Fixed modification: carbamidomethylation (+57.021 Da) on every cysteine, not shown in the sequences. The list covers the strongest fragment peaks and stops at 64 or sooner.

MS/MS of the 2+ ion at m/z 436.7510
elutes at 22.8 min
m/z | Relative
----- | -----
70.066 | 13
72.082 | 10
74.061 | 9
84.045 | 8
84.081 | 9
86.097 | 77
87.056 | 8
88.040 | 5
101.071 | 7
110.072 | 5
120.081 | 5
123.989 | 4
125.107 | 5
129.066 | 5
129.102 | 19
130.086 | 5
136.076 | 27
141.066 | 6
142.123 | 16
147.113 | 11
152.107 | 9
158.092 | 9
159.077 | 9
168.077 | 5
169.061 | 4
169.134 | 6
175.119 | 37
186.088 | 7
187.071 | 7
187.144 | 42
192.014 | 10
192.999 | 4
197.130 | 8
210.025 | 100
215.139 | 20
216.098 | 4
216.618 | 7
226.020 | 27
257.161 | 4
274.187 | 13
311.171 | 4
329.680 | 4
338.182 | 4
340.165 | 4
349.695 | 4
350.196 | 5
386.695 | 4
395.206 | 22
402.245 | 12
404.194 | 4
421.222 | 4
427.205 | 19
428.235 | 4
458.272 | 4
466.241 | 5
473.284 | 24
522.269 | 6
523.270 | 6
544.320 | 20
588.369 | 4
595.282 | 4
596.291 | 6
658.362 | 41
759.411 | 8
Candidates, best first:
  LTNAAQVR (confidence 99%)
Chemical formula: C36H65N13O12
Calculated monoisotopic mass: 871.4876 Da
Error: -0.1 ppm
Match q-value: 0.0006
Protein match: V-type proton ATPase subunit (Esi_0000_0121, D8LAZ9)
Position in protein: 188-195
Protein's organism: Ectocarpus siliculosus
Observed mass: 871.487 Da
Stretches of unproven order: none
Fragment ions:
  86.097 imm L/I
  187.144 a2
  658.362 y6
  175.119 y1
  473.284 y4
  544.320 y5
  215.139 b2
  274.187 y2
  402.245 y3
  72.082 imm V
  158.092 y1-NH3
  74.061 imm T
  87.056 imm N
  197.130 b2-H2O
  759.411 y7
  84.045 imm Q-NH3
  101.071 imm Q
  186.088 int. NA
  428.235 precursor-NH3 2+
  311.171 b3-H2O
  257.161 y2-NH3
  216.098 int. TN

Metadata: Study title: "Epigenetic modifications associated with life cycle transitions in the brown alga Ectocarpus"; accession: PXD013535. The specimen is from Ectocarpus siliculosus. Proteolytic enzyme: trypsin. Acquisition: HCD on Q Exactive HF-X.